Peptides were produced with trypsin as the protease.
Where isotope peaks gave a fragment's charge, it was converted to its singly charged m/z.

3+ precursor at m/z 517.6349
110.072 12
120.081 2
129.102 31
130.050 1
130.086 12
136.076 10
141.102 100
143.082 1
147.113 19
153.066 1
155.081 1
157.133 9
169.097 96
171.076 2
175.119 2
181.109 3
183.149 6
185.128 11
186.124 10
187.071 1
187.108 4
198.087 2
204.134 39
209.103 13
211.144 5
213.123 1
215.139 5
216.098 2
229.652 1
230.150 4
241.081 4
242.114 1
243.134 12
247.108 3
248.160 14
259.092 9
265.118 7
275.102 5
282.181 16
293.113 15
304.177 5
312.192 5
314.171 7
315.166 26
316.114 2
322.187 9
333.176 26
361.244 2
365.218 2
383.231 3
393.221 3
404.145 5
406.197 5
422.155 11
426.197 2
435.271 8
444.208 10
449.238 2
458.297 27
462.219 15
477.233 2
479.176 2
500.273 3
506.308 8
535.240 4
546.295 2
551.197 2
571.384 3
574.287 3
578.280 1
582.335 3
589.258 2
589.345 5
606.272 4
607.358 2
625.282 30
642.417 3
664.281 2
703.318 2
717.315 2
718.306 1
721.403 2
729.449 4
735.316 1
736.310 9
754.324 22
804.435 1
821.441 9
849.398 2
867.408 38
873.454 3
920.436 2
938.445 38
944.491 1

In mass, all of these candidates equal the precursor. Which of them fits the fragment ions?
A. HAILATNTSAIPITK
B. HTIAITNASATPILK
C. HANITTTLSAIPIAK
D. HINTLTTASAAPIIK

HAILATNTSAIPITK, candidate A.

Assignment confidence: very strong
Fragment annotation: 110.072 imm H; 129.102 y1-18; 130.086 y1-17; 147.113 y1; 181.109 a2; 209.103 b2; 229.652 y4(2+); 230.150 y2-18; 248.160 y2; 322.187 b3; 361.244 y3; 435.271 b4; 458.297 y4; 506.308 b5; 571.384 y5; 589.345 b6-18; 607.358 b6; 642.417 y6; 721.403 b7; 729.449 y7; 804.435 b8-18